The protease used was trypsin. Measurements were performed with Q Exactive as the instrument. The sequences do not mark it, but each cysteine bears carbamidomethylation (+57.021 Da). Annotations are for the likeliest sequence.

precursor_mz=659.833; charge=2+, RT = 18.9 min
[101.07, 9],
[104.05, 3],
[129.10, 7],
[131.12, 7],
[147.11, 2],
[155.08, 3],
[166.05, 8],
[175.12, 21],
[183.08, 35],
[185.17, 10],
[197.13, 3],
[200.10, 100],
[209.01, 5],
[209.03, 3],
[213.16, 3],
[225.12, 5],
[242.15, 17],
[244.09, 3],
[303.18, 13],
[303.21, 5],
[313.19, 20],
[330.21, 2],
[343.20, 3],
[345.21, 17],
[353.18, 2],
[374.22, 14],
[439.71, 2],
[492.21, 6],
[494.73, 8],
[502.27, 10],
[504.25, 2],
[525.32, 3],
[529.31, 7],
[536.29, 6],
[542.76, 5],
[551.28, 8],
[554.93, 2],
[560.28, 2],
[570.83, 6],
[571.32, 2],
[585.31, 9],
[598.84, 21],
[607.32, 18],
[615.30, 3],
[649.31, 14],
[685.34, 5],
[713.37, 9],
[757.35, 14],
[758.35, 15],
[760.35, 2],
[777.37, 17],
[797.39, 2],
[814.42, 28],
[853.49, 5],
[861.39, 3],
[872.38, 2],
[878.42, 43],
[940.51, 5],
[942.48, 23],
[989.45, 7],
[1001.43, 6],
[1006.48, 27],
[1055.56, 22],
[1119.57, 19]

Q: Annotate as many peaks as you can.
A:
immonium Q: 101.07
immonium M: 104.05
y1: 175.12
b2-NH3: 183.08
b2: 200.10
int QL: 242.15
y2: 303.18
b3: 313.19
int LQT: 343.20
y3: 374.22
y7++: 439.71
y8-H2O++: 494.73
y4: 502.27
y9-H2O++: 551.28
y9++: 560.28
y5-CH4SO: 585.31
y5: 649.31
y6-CH4SO: 713.37
y6-NH3: 760.35
y6: 777.37
y7-CH4SO: 814.42
y7-NH3: 861.39
y7: 878.42
y8-CH4SO: 942.48
y8-NH3: 989.45
y8: 1006.48
y9-CH4SO: 1055.56
y9: 1119.57

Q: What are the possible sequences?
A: AQLQTQM[+15.9949]QAQR
Estimated confidence: 99%
Lower-ranked matches: none

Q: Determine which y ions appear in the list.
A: y1, y2, y3, y4, y5, y6, y7, y8 and y9.

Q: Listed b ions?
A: b2 and b3.

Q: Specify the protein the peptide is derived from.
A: Probable periplasmic serine endoprotease DegP-like (BW685_12200, A0A1R1JCE7, Burkholderia ubonensis), residues 283 to 293; it is shared, with other genes numbering 12.